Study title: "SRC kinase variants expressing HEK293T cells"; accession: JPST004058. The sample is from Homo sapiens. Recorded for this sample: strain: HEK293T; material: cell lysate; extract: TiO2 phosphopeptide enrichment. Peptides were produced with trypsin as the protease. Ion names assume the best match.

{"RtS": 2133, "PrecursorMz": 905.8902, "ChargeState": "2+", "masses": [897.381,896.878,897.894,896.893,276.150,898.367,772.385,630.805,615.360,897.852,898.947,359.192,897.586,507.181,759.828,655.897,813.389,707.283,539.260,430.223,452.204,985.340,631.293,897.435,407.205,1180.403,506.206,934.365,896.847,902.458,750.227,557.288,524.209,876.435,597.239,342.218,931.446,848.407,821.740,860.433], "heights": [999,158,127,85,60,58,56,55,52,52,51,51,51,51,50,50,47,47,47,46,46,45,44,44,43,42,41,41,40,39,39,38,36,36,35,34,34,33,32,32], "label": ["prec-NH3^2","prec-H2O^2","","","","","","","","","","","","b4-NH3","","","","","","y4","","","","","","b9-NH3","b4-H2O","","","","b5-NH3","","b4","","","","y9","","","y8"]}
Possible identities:
* QHEEY[Phospho]IADMALDPAK: 90%
Mass error: +0.8 ppm
Backbone bonds with an ion: 4 of 14
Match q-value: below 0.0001